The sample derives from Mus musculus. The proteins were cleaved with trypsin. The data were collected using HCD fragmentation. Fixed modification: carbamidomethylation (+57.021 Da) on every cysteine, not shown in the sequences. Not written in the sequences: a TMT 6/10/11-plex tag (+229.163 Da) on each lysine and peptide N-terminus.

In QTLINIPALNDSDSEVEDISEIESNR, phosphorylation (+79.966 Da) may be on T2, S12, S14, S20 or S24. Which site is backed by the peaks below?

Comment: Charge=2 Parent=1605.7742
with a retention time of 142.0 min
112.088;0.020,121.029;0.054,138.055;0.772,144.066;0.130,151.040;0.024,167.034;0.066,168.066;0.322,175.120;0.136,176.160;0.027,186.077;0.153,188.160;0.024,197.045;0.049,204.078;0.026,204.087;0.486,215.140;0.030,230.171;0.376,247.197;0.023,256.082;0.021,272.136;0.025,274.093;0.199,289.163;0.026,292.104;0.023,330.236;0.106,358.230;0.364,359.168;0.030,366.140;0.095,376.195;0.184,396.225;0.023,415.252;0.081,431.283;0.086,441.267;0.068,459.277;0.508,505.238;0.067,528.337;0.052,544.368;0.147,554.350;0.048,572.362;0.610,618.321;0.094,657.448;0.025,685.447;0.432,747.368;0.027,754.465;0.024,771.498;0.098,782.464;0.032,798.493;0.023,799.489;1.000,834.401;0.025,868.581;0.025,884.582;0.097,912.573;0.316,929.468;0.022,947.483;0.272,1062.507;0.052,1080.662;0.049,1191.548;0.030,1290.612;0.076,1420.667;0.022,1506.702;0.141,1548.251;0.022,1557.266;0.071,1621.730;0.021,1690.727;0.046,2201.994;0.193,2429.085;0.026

The site is S12: QTLINIPALNDS[Phospho]DSEVEDISEIESNR. Judged by y13+ at 1506.702 and y14+ at 1621.730, the fit is to S12 and not to S14. The ions y8+ at 947.483, y11+ at 1290.612 and y13+ at 1506.702 fit S12 and not S20. With the modification on S12 there is a fit to b2+ at 459.277, b3+ at 572.362 and b5+ at 799.489; with it on T2 there is not.

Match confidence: 0.99
Interpreted peaks:
112.09: Imm-R-NH3
175.12: y1+
215.14: internal TL
230.17: cleaved tag
272.14: y2-NH3+
289.16: y2+
330.24: a1+
358.23: b1+
359.17: y3-NH3+
376.20: y3+
396.23: internal NIPA
431.28: a2+
441.27: b2-H2O+
459.28: b2+
505.24: y4+
544.37: a3+
554.35: b3-H2O+
572.36: b3+
618.32: y5+
657.45: a4+
685.45: b4+
747.37: y6+
771.50: a5+
782.46: b5-NH3+
799.49: b5+
834.40: y7+
884.58: a6+
912.57: b6+
929.47: y8-H2O+
947.48: y8+
1062.51: y9+
1080.66: b8+
1191.55: y10+
1290.61: y11+
1506.70: y13+
1621.73: y14+